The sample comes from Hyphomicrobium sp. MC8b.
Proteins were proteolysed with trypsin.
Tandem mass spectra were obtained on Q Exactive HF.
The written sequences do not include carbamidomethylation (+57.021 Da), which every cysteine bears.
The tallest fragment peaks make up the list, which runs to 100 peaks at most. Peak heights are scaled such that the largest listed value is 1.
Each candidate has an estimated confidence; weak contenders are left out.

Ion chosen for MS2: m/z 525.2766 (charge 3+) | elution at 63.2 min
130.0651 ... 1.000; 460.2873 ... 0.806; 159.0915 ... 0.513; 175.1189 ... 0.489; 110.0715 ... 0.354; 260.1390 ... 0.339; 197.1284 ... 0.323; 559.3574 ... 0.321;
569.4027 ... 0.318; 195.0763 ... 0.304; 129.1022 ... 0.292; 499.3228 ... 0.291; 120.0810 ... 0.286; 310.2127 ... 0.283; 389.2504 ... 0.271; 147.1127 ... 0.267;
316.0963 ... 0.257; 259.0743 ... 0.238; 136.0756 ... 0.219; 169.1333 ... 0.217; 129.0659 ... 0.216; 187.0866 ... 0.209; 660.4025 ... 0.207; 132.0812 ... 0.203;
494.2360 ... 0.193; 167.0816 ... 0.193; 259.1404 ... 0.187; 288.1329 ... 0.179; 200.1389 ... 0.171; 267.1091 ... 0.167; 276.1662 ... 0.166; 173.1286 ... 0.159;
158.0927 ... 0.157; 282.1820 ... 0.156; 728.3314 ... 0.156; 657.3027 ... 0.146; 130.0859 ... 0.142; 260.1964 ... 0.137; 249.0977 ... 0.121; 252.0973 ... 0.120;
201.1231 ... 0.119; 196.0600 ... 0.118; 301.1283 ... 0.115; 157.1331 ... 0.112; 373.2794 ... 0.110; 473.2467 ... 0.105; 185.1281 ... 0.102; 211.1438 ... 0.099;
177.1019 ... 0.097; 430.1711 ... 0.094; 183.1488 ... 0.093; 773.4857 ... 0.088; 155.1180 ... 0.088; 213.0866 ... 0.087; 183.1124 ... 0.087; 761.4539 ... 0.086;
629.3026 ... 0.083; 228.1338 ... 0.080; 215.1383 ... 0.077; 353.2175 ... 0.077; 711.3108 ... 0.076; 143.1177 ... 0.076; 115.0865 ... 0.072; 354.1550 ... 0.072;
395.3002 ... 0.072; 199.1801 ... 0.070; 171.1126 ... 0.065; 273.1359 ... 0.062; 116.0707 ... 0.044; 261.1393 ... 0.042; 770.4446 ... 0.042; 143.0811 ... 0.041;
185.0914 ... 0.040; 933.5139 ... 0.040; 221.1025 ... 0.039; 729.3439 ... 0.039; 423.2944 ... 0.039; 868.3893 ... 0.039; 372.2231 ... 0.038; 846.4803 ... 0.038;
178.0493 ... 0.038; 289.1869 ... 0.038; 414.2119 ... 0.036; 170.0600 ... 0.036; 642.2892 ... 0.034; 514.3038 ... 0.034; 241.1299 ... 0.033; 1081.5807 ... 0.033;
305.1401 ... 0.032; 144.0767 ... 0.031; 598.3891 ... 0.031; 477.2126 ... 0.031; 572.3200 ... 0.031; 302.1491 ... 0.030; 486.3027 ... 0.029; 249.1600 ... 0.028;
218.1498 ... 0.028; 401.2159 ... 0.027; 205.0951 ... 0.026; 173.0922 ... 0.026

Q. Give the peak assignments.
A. 110.0715 is immonium H | 136.0756 is immonium Y | 158.0927 is y1-NH3 | 159.0915 is immonium W | 175.1189 is y1 | 200.1389 is a2 | 228.1338 is b2 | 259.1404 is y2-NH3 | 276.1662 is y2 | 372.2231 is y3-NH3 | 389.2504 is y3 | 430.1711 is internal-EHY | 460.2873 is y4 | 477.2126 is b4-NH3 | 494.2360 is b4 | 559.3574 is y5 | 629.3026 is a5 | 657.3027 is b5 | 660.4025 is y6 | 711.3108 is b6-NH3 | 728.3314 is b6 | 846.4803 is y7

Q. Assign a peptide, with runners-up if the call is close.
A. NLEHYAWTVALTR (very high)

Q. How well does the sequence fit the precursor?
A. The theoretical value, m/z 525.2756, yields a relative error of +2.0 ppm.

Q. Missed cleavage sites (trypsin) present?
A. The peptide contains none.

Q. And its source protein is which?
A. Vitamin B12-dependent ribonucleotide reductase (SAMN04488557_2751, A0A1I7NQ34, Hyphomicrobium facile), residues 661 to 673; the same sequence is also encoded elsewhere (other genes: 1).